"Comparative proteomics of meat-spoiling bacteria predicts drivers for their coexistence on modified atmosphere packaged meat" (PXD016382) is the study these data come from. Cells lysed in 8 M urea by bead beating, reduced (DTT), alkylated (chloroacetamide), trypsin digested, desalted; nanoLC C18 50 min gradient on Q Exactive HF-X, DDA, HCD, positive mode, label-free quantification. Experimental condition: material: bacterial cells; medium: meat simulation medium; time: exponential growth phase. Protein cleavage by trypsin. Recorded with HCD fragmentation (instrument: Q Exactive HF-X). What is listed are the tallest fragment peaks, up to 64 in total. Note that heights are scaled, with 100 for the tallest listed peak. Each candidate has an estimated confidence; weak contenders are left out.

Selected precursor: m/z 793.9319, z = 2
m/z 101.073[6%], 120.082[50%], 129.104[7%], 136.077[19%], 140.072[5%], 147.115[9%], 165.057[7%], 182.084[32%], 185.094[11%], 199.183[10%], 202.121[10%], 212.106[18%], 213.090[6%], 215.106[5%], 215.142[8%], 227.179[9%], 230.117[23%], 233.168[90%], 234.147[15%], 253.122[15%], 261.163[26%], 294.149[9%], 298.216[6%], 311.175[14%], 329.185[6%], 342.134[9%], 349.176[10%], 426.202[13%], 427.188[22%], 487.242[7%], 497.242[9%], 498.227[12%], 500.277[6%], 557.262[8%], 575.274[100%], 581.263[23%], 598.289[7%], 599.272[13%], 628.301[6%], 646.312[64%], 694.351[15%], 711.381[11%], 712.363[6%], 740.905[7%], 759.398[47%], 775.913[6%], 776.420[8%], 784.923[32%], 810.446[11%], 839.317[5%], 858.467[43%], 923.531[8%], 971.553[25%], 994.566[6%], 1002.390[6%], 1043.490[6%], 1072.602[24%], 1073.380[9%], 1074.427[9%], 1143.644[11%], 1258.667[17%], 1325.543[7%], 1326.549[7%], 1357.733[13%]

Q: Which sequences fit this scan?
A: QTVDATLVIAPEDSK - near certain, 99%

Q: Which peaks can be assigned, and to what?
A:
* 147.115 = y_1
* 234.147 = y_2
* 349.176 = y_3
* 575.274 = y_5
* 646.312 = y_6
* 759.398 = y_7
* 858.467 = y_8
* 971.553 = y_9
* 1072.602 = y_10
* 1143.644 = y_11
* 1258.667 = y_12
* 1357.733 = y_13
* 230.117 = b_2
* 329.185 = b_3
* 129.104 = y_1-18
* 557.262 = y_5-18
* 628.301 = y_6-18
* 212.106 = b_2-18
* 213.090 = b_2-17
* 311.175 = b_3-18
* 426.202 = b_4-18
* 427.188 = b_4-17
* 497.242 = b_5-18
* 498.227 = b_5-17
* 598.289 = b_6-18
* 599.272 = b_6-17
* 711.381 = b_7-18
* 712.363 = b_7-17
* 810.446 = b_8-18
* 923.531 = b_9-18
* 994.566 = b_10-18
* 101.073 = a_1
* 202.121 = a_2
* 784.923 = precursor-18^2
* 215.106 = int VD
* 215.142 = int TL
* 342.134 = int PED

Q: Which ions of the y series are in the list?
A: y1, y2, y3, y5, y6, y7, y8, y9, y10, y11, y12 and y13.

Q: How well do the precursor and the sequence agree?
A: Error +18.5 ppm vs. calculated m/z 793.9172.

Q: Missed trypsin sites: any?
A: No missed sites.